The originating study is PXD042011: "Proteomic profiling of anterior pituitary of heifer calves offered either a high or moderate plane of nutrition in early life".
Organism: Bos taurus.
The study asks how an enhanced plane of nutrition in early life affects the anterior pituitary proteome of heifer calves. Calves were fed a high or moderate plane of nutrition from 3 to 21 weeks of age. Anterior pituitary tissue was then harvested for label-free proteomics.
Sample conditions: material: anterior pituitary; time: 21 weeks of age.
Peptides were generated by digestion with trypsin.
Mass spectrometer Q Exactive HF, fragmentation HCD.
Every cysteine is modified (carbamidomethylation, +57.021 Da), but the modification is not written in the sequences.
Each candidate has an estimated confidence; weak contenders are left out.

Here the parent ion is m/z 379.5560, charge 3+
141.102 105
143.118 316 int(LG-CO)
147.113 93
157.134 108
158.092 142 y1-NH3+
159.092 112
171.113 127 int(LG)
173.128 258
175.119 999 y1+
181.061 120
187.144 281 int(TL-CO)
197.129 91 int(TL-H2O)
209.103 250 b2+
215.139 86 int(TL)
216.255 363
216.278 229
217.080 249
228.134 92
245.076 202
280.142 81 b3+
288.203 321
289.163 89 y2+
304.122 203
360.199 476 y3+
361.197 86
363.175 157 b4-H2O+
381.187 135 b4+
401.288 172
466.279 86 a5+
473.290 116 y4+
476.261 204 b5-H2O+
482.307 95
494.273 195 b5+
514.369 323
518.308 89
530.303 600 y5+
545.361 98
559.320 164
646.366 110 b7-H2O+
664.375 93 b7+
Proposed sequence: AHATLLGLANR [high, 99%]
PTMs: none; Chemical formula: C49H85N17O14; Cleavages seen: 9 of 10; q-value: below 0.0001; Organism: Bos taurus